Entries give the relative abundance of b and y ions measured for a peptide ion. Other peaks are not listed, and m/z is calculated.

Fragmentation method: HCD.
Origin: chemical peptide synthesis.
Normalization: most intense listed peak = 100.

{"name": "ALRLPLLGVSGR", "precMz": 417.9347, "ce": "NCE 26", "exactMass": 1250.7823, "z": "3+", "ms2": [[475.26, 100, "y_5"], [664.45, 66, "b_6"], [319.17, 30, "y_3"], [588.35, 29, "y_6"], [276.19, 28, "b_5^2"], [418.24, 19, "y_4"], [454.31, 11, "b_4"], [834.56, 11, "b_8"], [332.73, 10, "b_6^2"], [777.53, 7, "b_7"], [294.68, 4, "y_6^2"], [534.34, 4, "y_10^2"], [175.12, 3, "y_1"], [232.14, 3, "y_2"], [341.23, 3, "b_3"], [209.62, 2, "y_4^2"], [389.27, 2, "b_7^2"], [417.78, 2, "b_8^2"], [551.37, 2, "b_5"], [701.43, 2, "y_7"]]}

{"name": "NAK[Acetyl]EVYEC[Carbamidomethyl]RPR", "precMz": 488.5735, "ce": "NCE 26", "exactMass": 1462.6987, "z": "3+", "ms2": [[639.82, 100, "y_9^2"], [554.76, 94, "y_8^2"], [675.34, 30, "y_10^2"], [490.24, 26, "y_7^2"], [440.71, 15, "y_6^2"], [356.19, 10, "b_3"], [294.66, 9, "y_4^2"], [186.09, 8, "b_2"], [272.17, 3, "y_2"], [359.18, 3, "y_5^2"], [645.30, 2, "b_10^2"]]}

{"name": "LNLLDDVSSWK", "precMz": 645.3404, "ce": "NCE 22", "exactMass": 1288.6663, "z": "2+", "ms2": [[836.38, 100, "y_7"], [228.13, 89, "b_2"], [949.46, 86, "y_8"], [1062.55, 75, "y_9"], [341.22, 68, "b_3"], [507.26, 25, "y_4"], [454.30, 21, "b_4"], [721.35, 18, "y_6"], [420.22, 14, "y_3"], [531.78, 14, "y_9^2"], [333.19, 11, "y_2"], [1176.59, 11, "y_10"], [147.11, 7, "y_1"], [569.33, 7, "b_5"], [588.80, 7, "y_10^2"], [606.32, 7, "y_5"], [783.42, 7, "b_7"]]}

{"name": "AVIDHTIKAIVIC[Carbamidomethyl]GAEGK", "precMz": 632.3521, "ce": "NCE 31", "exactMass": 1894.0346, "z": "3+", "ms2": [[734.35, 100, "y_7"], [621.27, 91, "y_6"], [833.42, 81, "y_8"], [171.11, 47, "b_2"], [204.13, 39, "y_2"], [475.28, 39, "b_9^2"], [862.97, 37, "y_16^2"], [461.24, 35, "y_5"], [750.41, 27, "b_7"], [637.33, 25, "b_6"], [946.50, 25, "y_9"], [1017.54, 24, "y_10"], [806.43, 19, "y_15^2"], [878.51, 19, "b_8"], [748.92, 17, "y_14^2"], [949.55, 17, "b_9"], [147.11, 15, "y_1"], [333.18, 13, "y_3"], [1145.63, 12, "y_11"], [531.82, 11, "b_10^2"], [536.28, 11, "b_5"], [284.20, 9, "b_3"], [581.35, 9, "b_11^2"], [680.39, 9, "y_13^2"], [404.21, 8, "y_4"], [439.76, 8, "b_8^2"], [1062.63, 8, "b_10"], [367.68, 5, "y_7^2"], [573.32, 5, "y_11^2"], [1161.70, 4, "b_11"], [399.22, 3, "b_4"], [1359.77, 3, "y_13"]]}

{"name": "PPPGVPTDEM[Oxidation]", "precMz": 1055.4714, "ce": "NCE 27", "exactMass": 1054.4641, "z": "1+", "ms2": [[448.26, 100, "b_5"], [608.22, 86, "y_5"], [958.42, 82, "y_9"], [861.37, 66, "y_8"], [761.38, 54, "b_8"], [890.43, 15, "b_9"], [195.11, 7, "b_2"], [349.19, 6, "b_4"], [646.36, 4, "b_7"], [707.29, 4, "y_6"], [410.12, 2, "y_3"], [545.31, 2, "b_6"], [166.05, 1, "y_1"], [511.17, 1, "y_4"], [764.31, 1, "y_7"]]}

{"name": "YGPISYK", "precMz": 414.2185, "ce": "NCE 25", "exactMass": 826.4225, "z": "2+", "ms2": [[304.18, 100, "y_5^2"], [664.37, 84, "y_6"], [607.34, 63, "y_5"], [221.09, 27, "b_2"], [397.21, 23, "y_3"], [510.29, 8, "y_4"], [147.11, 5, "y_1"], [310.18, 5, "y_2"], [332.69, 4, "y_6^2"], [318.14, 2, "b_3"], [518.26, 1, "b_5"]]}

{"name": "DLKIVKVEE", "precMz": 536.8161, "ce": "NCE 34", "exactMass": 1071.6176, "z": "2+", "ms2": [[422.76, 100, "y_7^2"], [716.42, 55, "y_6"], [603.33, 51, "y_5"], [479.30, 42, "y_8^2"], [470.30, 38, "b_4"], [504.27, 36, "y_4"], [569.37, 34, "b_5"], [229.12, 32, "b_2"], [148.06, 24, "y_1"], [357.21, 23, "b_3"], [844.51, 21, "y_7"], [463.29, 14, "b_8^2"], [277.10, 13, "y_2"], [697.46, 11, "b_6"], [376.17, 9, "y_3"], [796.53, 8, "b_7"], [349.23, 5, "b_6^2"], [398.77, 5, "b_7^2"], [925.57, 2, "b_8"]]}

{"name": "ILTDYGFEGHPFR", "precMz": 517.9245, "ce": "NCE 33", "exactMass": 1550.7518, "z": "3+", "ms2": [[419.24, 100, "y_3"], [946.45, 82, "y_8"], [613.32, 63, "y_5"], [555.26, 57, "y_9^2"], [742.36, 50, "y_6"], [663.30, 44, "y_11^2"], [473.73, 36, "y_8^2"], [227.18, 31, "b_2"], [889.43, 26, "y_7"], [1109.52, 25, "y_9"], [175.12, 18, "y_1"], [556.30, 17, "y_4"], [612.78, 17, "y_10^2"], [445.22, 15, "y_7^2"], [1224.54, 10, "y_10"], [719.84, 9, "y_12^2"], [322.19, 6, "y_2"], [371.69, 6, "y_6^2"], [307.16, 5, "y_5^2"], [278.65, 1, "y_4^2"], [328.22, 1, "b_3"]]}

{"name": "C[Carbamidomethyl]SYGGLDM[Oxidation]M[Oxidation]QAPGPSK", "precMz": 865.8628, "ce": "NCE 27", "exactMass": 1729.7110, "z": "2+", "ms2": [[485.27, 100, "y_5"], [1320.59, 25, "y_13"], [1093.47, 23, "y_10"], [742.33, 19, "y_14^2"], [556.31, 18, "y_6"], [248.07, 15, "b_2"], [1246.45, 15, "b_11"], [1263.57, 14, "y_12"], [331.20, 11, "y_3"], [388.22, 10, "y_4"], [411.13, 10, "b_3"], [978.44, 9, "y_9"], [1483.66, 7, "y_14"], [831.40, 6, "y_8"], [1206.55, 6, "y_11"], [468.15, 5, "b_4"], [660.80, 5, "y_13^2"], [684.37, 4, "y_7"], [1175.42, 4, "b_10"], [147.11, 3, "y_1"], [753.29, 3, "b_7"], [525.18, 2, "b_5"], [632.29, 2, "y_12^2"], [638.26, 2, "b_6"], [785.85, 2, "y_15^2"], [900.32, 2, "b_8"], [234.14, 1, "y_2"], [547.24, 1, "y_10^2"]]}

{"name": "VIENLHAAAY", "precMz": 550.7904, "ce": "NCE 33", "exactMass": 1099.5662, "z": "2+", "ms2": [[182.08, 100, "y_1"], [888.42, 88, "y_8"], [213.16, 60, "b_2"], [532.25, 39, "y_5"], [253.12, 26, "y_2"], [848.46, 26, "b_8"], [759.38, 24, "y_7"], [1001.51, 21, "y_9"], [777.43, 20, "b_7"], [919.50, 18, "b_9"], [706.39, 11, "b_6"], [645.34, 9, "y_6"], [389.22, 6, "b_7^2"], [342.20, 5, "b_3"], [456.25, 5, "b_4"], [424.73, 4, "b_8^2"], [569.33, 3, "b_5"], [353.70, 2, "b_6^2"], [395.19, 2, "y_4"], [501.26, 2, "y_9^2"]]}

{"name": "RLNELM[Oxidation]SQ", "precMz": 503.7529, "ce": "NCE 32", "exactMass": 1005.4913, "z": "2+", "ms2": [[626.36, 100, "b_5"], [513.28, 84, "b_4"], [234.11, 79, "y_2"], [773.40, 76, "b_6"], [147.08, 49, "y_1"], [860.43, 20, "b_7"], [384.24, 10, "b_3"], [313.68, 8, "b_5^2"], [381.14, 7, "y_3"], [387.20, 5, "b_6^2"], [257.14, 3, "b_4^2"], [270.19, 3, "b_2"]]}

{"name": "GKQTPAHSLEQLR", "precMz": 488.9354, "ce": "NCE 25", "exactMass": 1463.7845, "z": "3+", "ms2": [[640.34, 100, "y_11^2"], [576.31, 92, "y_10^2"], [186.12, 60, "b_2"], [525.79, 60, "y_9^2"], [745.42, 54, "y_6"], [360.69, 25, "b_7^2"], [477.26, 25, "y_8^2"], [658.39, 23, "y_5"], [441.74, 21, "y_7^2"], [404.21, 19, "b_8^2"], [288.20, 17, "y_2"], [175.12, 15, "y_1"], [545.30, 15, "y_4"], [314.18, 12, "b_3"], [1050.57, 10, "y_9"], [415.23, 8, "b_4"], [416.26, 6, "y_3"], [460.75, 6, "b_9^2"], [583.32, 6, "b_6"], [882.48, 6, "y_7"], [953.52, 4, "y_8"]]}

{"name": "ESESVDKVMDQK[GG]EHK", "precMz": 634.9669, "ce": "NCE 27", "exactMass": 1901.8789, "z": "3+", "ms2": [[779.39, 100, "y_12^2"], [686.34, 68, "y_10^2"], [843.91, 64, "y_13^2"], [735.87, 40, "y_11^2"], [887.43, 35, "y_14^2"], [898.44, 20, "y_6"], [1029.48, 19, "y_7"], [217.08, 18, "b_2"], [628.82, 17, "y_9^2"], [783.41, 14, "y_5"], [392.21, 13, "y_5^2"], [515.24, 12, "y_7^2"], [878.89, 11, "b_14^2"], [284.17, 9, "y_2"], [564.78, 9, "y_8^2"], [147.11, 8, "y_1"], [413.21, 8, "y_3"], [655.35, 8, "y_4"], [1128.55, 8, "y_8"], [449.72, 7, "y_6^2"], [775.35, 5, "b_7"], [1120.48, 4, "b_10"], [346.12, 3, "b_3"], [874.42, 3, "b_8"]]}

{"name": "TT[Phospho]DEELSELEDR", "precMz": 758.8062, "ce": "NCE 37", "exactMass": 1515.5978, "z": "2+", "ms2": [[748.35, 100, "y_6"], [861.43, 67, "y_7"], [990.47, 43, "y_8"], [175.12, 32, "y_1"], [532.27, 25, "y_4"], [661.32, 20, "y_5"], [1119.52, 20, "y_9"], [290.15, 17, "y_2"], [1234.54, 14, "y_10"], [419.19, 12, "y_3"], [283.07, 2, "b_2"]]}